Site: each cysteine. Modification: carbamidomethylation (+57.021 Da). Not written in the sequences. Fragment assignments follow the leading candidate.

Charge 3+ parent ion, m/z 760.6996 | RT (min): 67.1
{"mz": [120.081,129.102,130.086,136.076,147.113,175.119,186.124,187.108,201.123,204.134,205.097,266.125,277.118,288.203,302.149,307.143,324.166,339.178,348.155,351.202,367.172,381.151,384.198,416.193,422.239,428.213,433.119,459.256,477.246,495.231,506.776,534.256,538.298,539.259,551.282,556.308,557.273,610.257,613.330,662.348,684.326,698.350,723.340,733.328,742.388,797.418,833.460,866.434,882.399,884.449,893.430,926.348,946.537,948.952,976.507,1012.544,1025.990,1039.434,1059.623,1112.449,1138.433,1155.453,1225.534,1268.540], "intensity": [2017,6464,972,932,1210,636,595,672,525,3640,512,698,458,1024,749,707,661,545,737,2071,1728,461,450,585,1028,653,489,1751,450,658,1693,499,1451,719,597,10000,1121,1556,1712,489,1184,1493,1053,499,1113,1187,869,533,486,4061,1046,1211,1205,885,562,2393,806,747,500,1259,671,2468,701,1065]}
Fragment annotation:
147.113  y1 +K
204.134  y2 +G
351.202  y3 +F
422.239  y4 +A
551.282  y5 +E
698.350  y6 +F
797.418  y7 +V
884.449  y8 +S
1012.544  y9 +K
506.776  y9++
893.430  y16++
1025.990  y18++ +HQ
684.326  y18+++
367.172  b3 +[+43.0058]-SVH
495.231  b4 +Q
610.257  b5 +D
723.340  b6 +L
1155.453  b10
1268.540  b11 +I
129.102  y1-H2O
130.086  y1-NH3
186.124  y2-H2O
187.108  y2-NH3
534.256  y5-NH3
866.434  y8-H2O
948.952  y17-NH3++
1138.433  b10-NH3
733.328  b13-H2O++
339.178  a3
201.123  internal LS
205.097  internal FG
266.125  internal HQ
277.118  internal FE
348.155  internal FEA
381.151  internal HQD
433.119  internal SDDD
120.081  imm(F)
First choice: [+43.0058]-SVHQDLSDDDIKSVFEAFGK (prob. 99%)
PTMs: carbamylation on the N-terminus
Calculated monoisotopic mass: 2279.0706 Da
Precursor mass error: +2.8 ppm
Cleavages seen: 15 of 19
Protein match: Poly(U)-binding-splicing factor PUF60 (PUF60, Q9UHX1)
Location: 232-251
Species: Homo sapiens
Neutral mass: 2279.077 Da
Order taken from the database: S1-V2, S7-D10

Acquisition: Source species: Homo sapiens. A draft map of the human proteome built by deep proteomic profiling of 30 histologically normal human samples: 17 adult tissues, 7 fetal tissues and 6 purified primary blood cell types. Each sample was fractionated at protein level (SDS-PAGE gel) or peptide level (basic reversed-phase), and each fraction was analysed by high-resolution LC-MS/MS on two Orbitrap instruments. Experimental condition: clinical group: histologically normal; time: adult; material: natural killer cells; extract: basic reversed-phase peptide fractionation; method: basic reversed-phase fractionation, LTQ Orbitrap Elite; fraction: 01. Ion dissociation was performed by HCD.